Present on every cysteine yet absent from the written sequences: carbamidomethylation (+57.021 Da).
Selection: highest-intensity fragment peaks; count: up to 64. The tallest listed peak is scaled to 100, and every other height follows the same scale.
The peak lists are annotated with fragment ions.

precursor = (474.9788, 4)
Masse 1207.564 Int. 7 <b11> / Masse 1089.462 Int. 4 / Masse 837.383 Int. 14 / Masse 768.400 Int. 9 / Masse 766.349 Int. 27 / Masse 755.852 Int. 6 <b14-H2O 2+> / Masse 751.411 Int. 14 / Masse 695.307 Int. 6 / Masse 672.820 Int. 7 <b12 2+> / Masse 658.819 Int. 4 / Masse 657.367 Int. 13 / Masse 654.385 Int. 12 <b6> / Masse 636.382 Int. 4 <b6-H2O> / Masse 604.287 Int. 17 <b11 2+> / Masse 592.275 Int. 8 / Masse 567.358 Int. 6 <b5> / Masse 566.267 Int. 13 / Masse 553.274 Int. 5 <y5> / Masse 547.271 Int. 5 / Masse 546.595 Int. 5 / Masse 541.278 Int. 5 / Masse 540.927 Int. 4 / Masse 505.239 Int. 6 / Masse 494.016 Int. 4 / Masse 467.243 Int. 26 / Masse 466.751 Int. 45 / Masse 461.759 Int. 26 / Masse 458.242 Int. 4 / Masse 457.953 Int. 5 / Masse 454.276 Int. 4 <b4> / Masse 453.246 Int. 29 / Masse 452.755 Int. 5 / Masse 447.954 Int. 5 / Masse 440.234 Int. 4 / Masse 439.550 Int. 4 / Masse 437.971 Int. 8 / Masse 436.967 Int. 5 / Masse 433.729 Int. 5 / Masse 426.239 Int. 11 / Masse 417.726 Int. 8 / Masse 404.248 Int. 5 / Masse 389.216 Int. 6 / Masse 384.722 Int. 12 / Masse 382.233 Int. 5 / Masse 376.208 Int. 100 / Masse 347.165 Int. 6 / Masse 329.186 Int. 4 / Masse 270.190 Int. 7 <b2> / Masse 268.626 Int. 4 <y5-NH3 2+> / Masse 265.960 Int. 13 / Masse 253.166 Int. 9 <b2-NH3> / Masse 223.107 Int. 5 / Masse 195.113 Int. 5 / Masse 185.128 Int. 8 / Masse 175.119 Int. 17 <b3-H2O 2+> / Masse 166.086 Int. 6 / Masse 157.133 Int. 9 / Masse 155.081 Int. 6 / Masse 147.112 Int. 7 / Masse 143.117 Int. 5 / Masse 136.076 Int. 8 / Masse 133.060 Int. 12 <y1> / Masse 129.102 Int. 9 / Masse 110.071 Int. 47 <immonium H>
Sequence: IRPSLSHEDGDHPSHVN
Probability: 0.90
Elemental formula: C79H121N27O28 | Precursor error: -0.7 ppm | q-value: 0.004 | Protein: F16F4.11 protein (At1g21200, Q9LMN5) | Residues: 321-337 | Taxon: Arabidopsis thaliana | Precursor neutral mass: 1895.886 Da | Residues the ladder does not order: I1-R2, P3-S4, H7-D11, P13-V16

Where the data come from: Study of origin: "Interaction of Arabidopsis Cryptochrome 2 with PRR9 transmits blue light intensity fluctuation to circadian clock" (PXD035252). The sample under study is from Arabidopsis thaliana. Experimental condition: genotype: PRR9:PRR9-GFP transgenic; material: seedlings; treatment: blue light 40 µmol m-2 s-1; time: 5 h blue light from ZT0 (ZT5); medium: MS medium with 3% sucrose; extract: GFP-Trap immunoprecipitation of PRR9-GFP, on-bead trypsin digest. The peptides result from digestion with trypsin. Spectra were acquired by HCD fragmentation; the instrument was Orbitrap Fusion Lumos.